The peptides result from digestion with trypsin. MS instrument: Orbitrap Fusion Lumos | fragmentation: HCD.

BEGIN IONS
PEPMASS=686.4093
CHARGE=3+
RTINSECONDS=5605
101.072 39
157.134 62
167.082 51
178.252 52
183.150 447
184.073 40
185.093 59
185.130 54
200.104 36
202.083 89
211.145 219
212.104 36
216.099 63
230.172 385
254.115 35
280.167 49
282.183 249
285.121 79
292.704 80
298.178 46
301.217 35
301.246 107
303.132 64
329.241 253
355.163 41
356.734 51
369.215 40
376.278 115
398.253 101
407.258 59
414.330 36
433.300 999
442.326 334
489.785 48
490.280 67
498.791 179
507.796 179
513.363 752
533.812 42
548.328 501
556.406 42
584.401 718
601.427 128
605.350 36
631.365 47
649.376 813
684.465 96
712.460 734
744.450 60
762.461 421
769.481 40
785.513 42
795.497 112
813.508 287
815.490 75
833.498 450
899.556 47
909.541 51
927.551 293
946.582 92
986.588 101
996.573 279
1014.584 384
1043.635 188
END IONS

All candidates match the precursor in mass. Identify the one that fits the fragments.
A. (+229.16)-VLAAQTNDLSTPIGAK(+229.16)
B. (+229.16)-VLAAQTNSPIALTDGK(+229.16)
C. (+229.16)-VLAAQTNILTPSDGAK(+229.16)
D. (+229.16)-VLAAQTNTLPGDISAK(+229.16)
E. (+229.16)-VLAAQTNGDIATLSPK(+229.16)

B

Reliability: very strong
Matched peaks: {"433.300": "y2", "649.376": "y4", "513.363": "b3", "712.460": "b5", "584.401": "b4", "548.328": "y3", "833.498": "y6", "183.150": "int(PI-CO)", "762.461": "y5", "230.172": "cleaved tag", "1014.584": "b8", "442.326": "b2", "927.551": "b7", "813.508": "b6", "996.573": "b8-H2O", "329.241": "b1", "282.183": "int(PIA)", "211.145": "int(PI)", "1043.635": "y8", "376.278": "y1", "795.497": "b6-H2O", "301.246": "a1", "986.588": "a8", "684.465": "a5", "946.582": "y7", "202.083": "int(NS)", "285.121": "int(TNS-H2O)", "815.490": "y6-H2O", "303.132": "int(TNS)", "216.099": "int(TN)", "157.134": "int(LA-CO)", "744.450": "y5-H2O", "185.093": "int(SP)", "185.130": "int(LA)", "909.541": "b7-H2O", "167.082": "int(SP-H2O)", "280.167": "int(SPI-H2O)", "899.556": "a7", "631.365": "y4-H2O", "298.178": "int(SPI)", "556.406": "a4", "785.513": "a6", "369.215": "int(SPIA)", "184.073": "int(NS-H2O)", "101.072": "imm Q", "414.330": "a2", "200.104": "int(AQ)"}